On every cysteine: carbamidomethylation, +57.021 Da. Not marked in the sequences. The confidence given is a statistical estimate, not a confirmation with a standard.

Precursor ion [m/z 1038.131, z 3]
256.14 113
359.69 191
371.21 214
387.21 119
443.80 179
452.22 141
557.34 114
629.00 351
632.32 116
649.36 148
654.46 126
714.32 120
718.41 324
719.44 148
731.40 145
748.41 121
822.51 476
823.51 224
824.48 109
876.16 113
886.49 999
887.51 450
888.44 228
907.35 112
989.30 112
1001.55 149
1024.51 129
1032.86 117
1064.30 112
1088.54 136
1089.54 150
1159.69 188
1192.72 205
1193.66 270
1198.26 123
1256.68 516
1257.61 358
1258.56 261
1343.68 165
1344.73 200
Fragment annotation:
| m/z | ion |
|---|---|
| 387.21 | y3 +PDR |
| 718.41 | y6 +PM[Oxidation]S |
| 359.69 | y6(2+) |
| 886.49 | y8 +PA |
| 443.80 | y8(2+) |
| 1001.55 | y9 +D |
| 1088.54 | y10 +S |
| 1159.69 | y11 +A |
| 1256.68 | y12 +P |
| 629.00 | y12(2+) |
| 1343.68 | y13 +S |
| 907.35 | y18(2+) |
| 649.36 | b6 |
| 748.41 | b7 +V |
| 1198.26 | b25(2+) |
| 371.21 | b4-17 |
| 632.32 | b6-17 |
| 731.40 | b7-17 |
| 719.44 | y6 M+1 |
| 887.51 | y8 M+1 |
| 1257.61 | y12 M+1 |
What it could be:
- GNESNFVSSSGFSPLSATSPASDPAPM[Oxidation]SPDR - 0.90
Modifications: oxidation on M27 | Backbone bonds with an ion: 11 of 30 | From protein: Uncharacterized protein (TGME49_312420, S8EY22) | Taxon: Toxoplasma gondii

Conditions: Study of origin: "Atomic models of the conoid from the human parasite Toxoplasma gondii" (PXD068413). Sample source (organism): Toxoplasma gondii. enzyme=trypsin. These spectra were measured on Orbitrap Eclipse. The fragment scans are low resolution (about ±0.5 m/z).